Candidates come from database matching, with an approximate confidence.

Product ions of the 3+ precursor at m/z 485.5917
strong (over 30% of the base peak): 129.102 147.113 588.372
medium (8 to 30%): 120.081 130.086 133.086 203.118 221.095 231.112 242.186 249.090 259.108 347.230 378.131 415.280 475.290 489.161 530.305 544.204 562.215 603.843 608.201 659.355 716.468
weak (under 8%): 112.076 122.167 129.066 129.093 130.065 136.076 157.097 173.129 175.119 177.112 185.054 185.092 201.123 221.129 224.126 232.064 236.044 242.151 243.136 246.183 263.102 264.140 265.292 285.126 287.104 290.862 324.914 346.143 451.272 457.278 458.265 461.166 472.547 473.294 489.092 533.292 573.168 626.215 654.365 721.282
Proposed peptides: {"M(+15.99)TFDDLKIQTVK": "very strong"}
Mods: oxidation on M1
Molecular formula: C64H107N15O21S
Monoisotopic mass: 1453.7487 Da
Precursor error: +3.2 ppm
Intensity explained: 69%
Bond coverage: 10 of 11
From protein: Oxidized low-density lipoprotein receptor 1 (OLR1, P78380)
Residues: 1-12
Species: Homo sapiens
Explained peaks: immonium F = 120.081, y1-H2O+ = 129.102, y1-NH3+ = 130.086, y1+ = 147.113, internal TV-CO = 173.129, b2-CH4SO+ = 185.092, internal TV = 201.123, a2+ = 221.095, internal IQ = 242.151, internal LK = 242.186, y2+ = 246.183, b2+ = 249.090, internal FD = 263.102, y3+ = 347.230, internal FDD = 378.131, y7++ = 415.280, y4-H2O+ = 457.278, y4-NH3+ = 458.265, y4+ = 475.290, y9++ = 530.305, b5-CH4SO+ = 562.215, y5+ = 588.372, y10++ = 603.843, b5-H2O+ = 608.201, b5+ = 626.215, y11++ = 654.365, y6+ = 716.468, b6-H2O+ = 721.282

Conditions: Sample organism: Homo sapiens. For digestion, trypsin was used. Fragmented by HCD.